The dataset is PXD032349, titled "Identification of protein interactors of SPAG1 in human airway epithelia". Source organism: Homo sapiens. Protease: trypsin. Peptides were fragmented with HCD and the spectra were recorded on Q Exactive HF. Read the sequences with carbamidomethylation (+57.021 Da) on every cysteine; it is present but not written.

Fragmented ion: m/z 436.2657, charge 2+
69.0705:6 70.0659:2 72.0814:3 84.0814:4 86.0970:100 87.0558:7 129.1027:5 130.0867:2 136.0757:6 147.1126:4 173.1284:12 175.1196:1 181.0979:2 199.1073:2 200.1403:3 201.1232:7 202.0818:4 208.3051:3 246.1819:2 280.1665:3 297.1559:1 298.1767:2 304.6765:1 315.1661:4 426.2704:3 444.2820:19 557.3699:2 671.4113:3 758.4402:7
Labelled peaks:
ion	m/z
y(1)	147.1126
y(2)	246.1819
y(4)	444.2820
y(5)	557.3699
y(6)	671.4113
y(7)	758.4402
b(2)	201.1232
b(3)	315.1661
y(1)-18	129.1027
y(1)-17	130.0867
y(4)-18	426.2704
b(3)-18	297.1559
a(2)	173.1284
internal PT-18	181.0979
internal PT	199.1073
internal SN	202.0818
internal PTV-18	280.1665
internal PTV	298.1767
Imm-P	70.0659
Imm-V	72.0814
Imm-K-17	84.0814
Imm-L/I	86.0970
Imm-N	87.0558
Suggested sequence: ISNLPTVK
Est. probability: 99%
Competing matches: -
Monoisotopic mass: 870.5175 Da | Intensity explained: 91% | Backbone bonds with an ion: 6 of 7 | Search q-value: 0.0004 | Residues whose order the peaks leave open: P5-T6